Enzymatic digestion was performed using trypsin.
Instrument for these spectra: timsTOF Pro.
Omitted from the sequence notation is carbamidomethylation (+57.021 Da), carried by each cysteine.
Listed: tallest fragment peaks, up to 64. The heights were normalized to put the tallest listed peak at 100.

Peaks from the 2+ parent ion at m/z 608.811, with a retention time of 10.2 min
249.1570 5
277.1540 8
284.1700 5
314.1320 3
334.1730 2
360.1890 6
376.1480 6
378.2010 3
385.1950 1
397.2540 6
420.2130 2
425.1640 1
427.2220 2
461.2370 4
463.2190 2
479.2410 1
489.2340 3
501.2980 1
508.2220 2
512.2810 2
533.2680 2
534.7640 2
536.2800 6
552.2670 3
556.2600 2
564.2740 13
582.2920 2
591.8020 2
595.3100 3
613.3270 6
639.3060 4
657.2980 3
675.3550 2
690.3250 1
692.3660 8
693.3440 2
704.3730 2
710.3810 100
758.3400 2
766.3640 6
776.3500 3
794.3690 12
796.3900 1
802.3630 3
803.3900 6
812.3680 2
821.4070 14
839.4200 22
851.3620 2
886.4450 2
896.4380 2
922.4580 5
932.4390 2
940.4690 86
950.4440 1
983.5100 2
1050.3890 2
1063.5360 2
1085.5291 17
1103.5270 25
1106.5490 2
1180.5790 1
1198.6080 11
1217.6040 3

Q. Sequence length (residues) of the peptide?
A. Peptide length = 10 residues.

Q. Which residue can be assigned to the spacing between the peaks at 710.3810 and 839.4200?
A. Gap 129.0390: glutamate (E), residue mass 129.0426.

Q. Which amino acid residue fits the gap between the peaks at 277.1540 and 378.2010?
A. Observed difference: 101.0470. Matching residue: threonine (T). Residue mass: 101.0477.

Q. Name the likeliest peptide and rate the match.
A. {"IYTEPTDLHK": "very strong, 99%"}

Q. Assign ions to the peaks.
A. 710.3810 -> y6, 940.4690 -> y8, 1103.5270 -> y9, 839.4200 -> y7, 1085.5291 -> y9-H2O, 821.4070 -> y7-H2O, 564.2740 -> internal-PTDLH, 277.1540 -> b2, 692.3660 -> y6-H2O, 613.3270 -> y5, 397.2540 -> y3, 360.1890 -> b3-H2O, 284.1700 -> y2, 922.4580 -> y8-H2O, 249.1570 -> a2, 489.2340 -> b4-H2O, 802.3630 -> b7-H2O, 552.2670 -> y9++, 595.3100 -> y5-H2O, 378.2010 -> b3, 314.1320 -> internal-PTD, 512.2810 -> y4, 420.2130 -> y7++